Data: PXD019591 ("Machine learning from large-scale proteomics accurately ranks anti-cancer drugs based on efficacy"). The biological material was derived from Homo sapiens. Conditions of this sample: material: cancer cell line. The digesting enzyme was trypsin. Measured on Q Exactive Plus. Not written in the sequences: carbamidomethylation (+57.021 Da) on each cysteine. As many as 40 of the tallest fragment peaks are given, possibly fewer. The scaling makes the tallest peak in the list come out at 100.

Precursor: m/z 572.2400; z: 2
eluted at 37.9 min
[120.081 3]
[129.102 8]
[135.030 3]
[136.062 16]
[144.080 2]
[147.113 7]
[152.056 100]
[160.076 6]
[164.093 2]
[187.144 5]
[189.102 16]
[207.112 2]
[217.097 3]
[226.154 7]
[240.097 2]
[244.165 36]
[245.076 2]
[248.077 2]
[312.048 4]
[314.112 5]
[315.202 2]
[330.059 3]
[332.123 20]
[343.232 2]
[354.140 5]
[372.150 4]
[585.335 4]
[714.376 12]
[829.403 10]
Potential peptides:
* S(ph)FDEQNVPK (confident)
Formula: C46H71N12O20P; Precursor mass error: +0.8 ppm; Matched intensity: 41%; Backbone bonds with an ion: 6 of 8; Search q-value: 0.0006; From protein: Supervillin (SVIL, O95425); Position in protein: 707-715; Organism: Homo sapiens
Peak annotations:
147.113 y(1)
244.165 y(2)
343.232 y(3)
585.335 y(5)
714.376 y(6)
829.403 y(7)
129.102 y(1)-H2O
226.154 y(2)-H2O
217.097 b(2)-H3PO4
332.123 b(3)-H3PO4
354.140 internal EQN-H2O
372.150 internal EQN
120.081 immonium F